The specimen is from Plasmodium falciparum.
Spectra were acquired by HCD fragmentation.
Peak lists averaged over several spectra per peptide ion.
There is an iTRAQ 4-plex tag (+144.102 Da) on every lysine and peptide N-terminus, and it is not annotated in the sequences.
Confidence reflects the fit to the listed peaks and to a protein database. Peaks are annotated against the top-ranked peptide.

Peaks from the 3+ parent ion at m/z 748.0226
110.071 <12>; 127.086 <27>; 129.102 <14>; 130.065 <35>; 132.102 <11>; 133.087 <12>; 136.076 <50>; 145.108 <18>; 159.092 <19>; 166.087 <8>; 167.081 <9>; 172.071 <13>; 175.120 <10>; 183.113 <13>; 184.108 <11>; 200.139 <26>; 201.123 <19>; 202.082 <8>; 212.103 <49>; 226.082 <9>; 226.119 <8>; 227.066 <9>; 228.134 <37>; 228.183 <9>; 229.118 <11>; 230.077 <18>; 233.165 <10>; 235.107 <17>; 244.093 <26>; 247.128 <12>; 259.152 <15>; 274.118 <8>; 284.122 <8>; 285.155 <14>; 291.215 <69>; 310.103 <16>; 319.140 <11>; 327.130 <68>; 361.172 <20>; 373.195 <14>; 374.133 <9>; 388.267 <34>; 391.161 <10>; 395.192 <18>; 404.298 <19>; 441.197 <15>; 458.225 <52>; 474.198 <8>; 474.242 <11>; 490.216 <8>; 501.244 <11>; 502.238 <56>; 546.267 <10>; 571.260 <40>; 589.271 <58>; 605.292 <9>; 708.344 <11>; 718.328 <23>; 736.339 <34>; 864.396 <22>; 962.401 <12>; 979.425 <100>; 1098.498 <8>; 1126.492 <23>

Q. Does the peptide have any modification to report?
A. Nope.

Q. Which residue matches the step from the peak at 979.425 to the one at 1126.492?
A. With a residue mass of 147.068, phenylalanine (F) matches the gap of 147.067.

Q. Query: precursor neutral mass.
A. 2241.046 Da, obtained as 3 × (m/z − 1.00728).

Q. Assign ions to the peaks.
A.
132.102 y1 +L
247.128 y2 +D
361.172 y3 +N
458.225 y4 +P
605.292 y5 +F
259.152 b1 +N
373.195 b2 +N
502.238 b3 +E
589.271 b4 +S
736.339 b5 +F
864.396 b6 +Q
979.425 b7 +D
1126.492 b8 +F
229.118 y2-H2O
441.197 y4-NH3
571.260 b4-H2O
718.328 b5-H2O
962.401 b7-NH3
474.242 a3
708.344 a5
1098.498 a8
285.155 int. NIG
319.140 int. GNF
327.130 int. PND
391.161 int. FQD
474.198 int. FPND
145.108 cleaved tag

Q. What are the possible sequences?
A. NNESFQDFINIGNFPNDL (almost certain)

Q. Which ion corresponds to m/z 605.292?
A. The peak at m/z 605.292 belongs to y5, i.e. the last 5 residues (FPNDL), charge 1+.

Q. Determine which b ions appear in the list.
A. b1, b2, b3, b4, b5, b6, b7 and b8.

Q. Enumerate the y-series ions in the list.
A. y1, y2, y3, y4 and y5.